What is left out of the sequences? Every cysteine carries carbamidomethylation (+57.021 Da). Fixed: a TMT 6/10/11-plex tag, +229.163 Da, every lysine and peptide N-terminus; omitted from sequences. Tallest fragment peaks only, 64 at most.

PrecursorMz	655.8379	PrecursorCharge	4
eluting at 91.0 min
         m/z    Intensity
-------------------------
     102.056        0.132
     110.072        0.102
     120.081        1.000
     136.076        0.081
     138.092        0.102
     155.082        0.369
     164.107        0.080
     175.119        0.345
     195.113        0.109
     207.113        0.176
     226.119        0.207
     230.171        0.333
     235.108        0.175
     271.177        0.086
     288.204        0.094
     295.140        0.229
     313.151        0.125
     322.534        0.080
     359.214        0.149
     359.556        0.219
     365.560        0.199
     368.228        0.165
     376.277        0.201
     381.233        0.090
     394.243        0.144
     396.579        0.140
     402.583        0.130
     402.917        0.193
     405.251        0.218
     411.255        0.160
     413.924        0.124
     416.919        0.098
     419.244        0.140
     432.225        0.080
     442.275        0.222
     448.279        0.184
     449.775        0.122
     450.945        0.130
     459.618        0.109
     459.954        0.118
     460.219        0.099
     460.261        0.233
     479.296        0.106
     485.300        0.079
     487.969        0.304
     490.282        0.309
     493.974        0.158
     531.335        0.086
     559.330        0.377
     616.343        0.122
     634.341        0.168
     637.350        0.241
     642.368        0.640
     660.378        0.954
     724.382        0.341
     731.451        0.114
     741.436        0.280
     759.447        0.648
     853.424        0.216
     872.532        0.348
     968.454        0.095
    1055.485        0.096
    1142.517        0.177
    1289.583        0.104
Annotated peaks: 175.119 = y1+ +R, 288.204 = y2+ +I, 419.244 = y3+ +M, 490.282 = y4+ +A, 637.350 = y5+ +F, 724.382 = y6+ +S, 853.424 = y7+ +E, 968.454 = y8+ +D, 1055.485 = y9+ +S, 1142.517 = y10+ +S, 1289.583 = y11+ +F, 359.214 = b1+ +E, 460.261 = b2+ +T, 559.330 = b3+ +V, 660.378 = b4+ +T, 759.447 = b5+ +V, 872.532 = b6+ +L, 271.177 = y2-NH3+, 642.368 = b4-H2O+, 741.436 = b5-H2O+, 531.335 = a3+, 731.451 = a5+, 155.082 = PG internal, 207.113 = SF-CO internal, 226.119 = PGA internal, 235.108 = SF internal, 313.151 = PGAS internal, 460.219 = PGASF internal, 102.056 = imm. E, 120.081 = imm. F, 230.171 = cleaved tag
Proposed sequence: ETVTVLPGASFFSSDESFAMIR
Confidence: 0.99
Other contenders: none
Mods: only the fixed ones
Formula: C115[13C]4H183N26[15N]O37S
Calculated monoisotopic mass: 2619.3093 Da
Mass error: +5.0 ppm
Matched intensity: 65%
Bond coverage: 17 of 21
Protein: Succinyl-CoA:3-ketoacid coenzyme A transferase 1, mitochondrial (Oxct1, Q9D0K2)
Protein positions: 369-390
Protein's organism: Mus musculus
Neutral mass: 2619.322 Da
Order not shown by the fragments: P7-F11

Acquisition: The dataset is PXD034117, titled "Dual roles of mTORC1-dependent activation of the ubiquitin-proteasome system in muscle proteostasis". The sample is from Mus musculus. Sample conditions: material: skeletal muscle. Cleavage enzyme: trypsin. The experiment used Q Exactive HF as its mass spectrometer.